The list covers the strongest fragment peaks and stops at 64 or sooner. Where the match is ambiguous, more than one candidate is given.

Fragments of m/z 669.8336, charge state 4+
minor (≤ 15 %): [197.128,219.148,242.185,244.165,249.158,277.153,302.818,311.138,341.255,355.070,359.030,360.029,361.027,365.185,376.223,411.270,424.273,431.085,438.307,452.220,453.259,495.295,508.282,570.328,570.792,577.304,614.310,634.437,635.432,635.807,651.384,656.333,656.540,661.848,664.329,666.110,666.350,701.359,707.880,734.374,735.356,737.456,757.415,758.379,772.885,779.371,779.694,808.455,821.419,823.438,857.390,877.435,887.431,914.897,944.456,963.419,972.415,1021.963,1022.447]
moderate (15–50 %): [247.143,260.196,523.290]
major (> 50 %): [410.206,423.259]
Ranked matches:
- KLVPPVVDDDEEEERQIGNTEHK [probable]
PTMs: none | Elemental formula: C113H182N32O43 | Mass error: +0.5 ppm | Share of listed intensity explained: 8% | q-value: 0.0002 | Protein match: Sister chromatid cohesion protein PDS5 homolog B (Pds5b, Q4VA53) | Protein positions: 1316-1338 | Organism: Mus musculus | Stretches of unproven order: K1-L2, P5-V6, D10-E11, E12-K23
Peak assignments: 735.36: y12 2+, 857.39: y14 2+, 914.90: y15 2+, 972.42: y16 2+, 1021.96: y17 2+, 779.37: y20 3+, 242.19: b2, 341.26: b3, 438.31: b4, 634.44: b6, 963.42: y16-H2O 2+

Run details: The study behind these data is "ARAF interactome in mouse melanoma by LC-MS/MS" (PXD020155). Sample source (organism): Mus musculus. NP40 lysis; anti-ARAF immunoprecipitation with protein-A magnetic beads; on-bead trypsin/LysC digestion; C18 StageTip desalting; nanoLC on a 50 cm C18 column; Q Exactive HF-X, data-dependent top-20 HCD, label-free. Sample conditions: strain: NRAS-mutated mouse melanoma cells; material: cultured melanoma cells; medium: HAM F-12 with 10% fetal bovine serum; extract: anti-ARAF immunoprecipitation, on-bead tryptic digest. Digestion enzyme: trypsin. The mass spectrometer used was Q Exactive HF-X, with HCD as the fragmentation method.